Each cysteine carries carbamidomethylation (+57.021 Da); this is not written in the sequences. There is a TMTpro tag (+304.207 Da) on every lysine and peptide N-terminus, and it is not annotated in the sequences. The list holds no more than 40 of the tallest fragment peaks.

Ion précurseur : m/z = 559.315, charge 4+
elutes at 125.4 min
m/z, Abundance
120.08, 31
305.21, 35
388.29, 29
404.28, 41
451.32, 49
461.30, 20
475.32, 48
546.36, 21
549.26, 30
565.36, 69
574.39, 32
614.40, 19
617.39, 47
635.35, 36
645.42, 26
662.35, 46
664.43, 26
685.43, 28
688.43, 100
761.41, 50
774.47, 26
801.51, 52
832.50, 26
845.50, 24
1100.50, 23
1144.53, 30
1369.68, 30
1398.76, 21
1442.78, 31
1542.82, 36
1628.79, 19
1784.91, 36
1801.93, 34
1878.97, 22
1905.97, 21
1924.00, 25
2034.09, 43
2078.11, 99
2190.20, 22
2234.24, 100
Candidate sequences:
* VACITEQVLTLVNK with a calcium ion in place of two protons (+37.947 Da); the site is not settled | 0.90
Protein match: Dolichyl-diphosphooligosaccharide--protein glycosyltransferase subunit 1 (Rpn1, Q91YQ5)
Taxon: Mus musculus
Measured neutral mass: 2233.231 Da
Fragment assignments:
p: 2234.24
y_2: 565.36
y_1: 451.32
b_2: 475.32
b_1: 404.28
b_3: 635.35
cleaved tag: 305.21
b_7: 1144.53
y_3: 664.43

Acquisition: Sample from Mus musculus. Sample details: material: chondrocytes; extract: total protein (unenriched); fraction: 11. Protein cleavage by trypsin. Run on Orbitrap Fusion Lumos.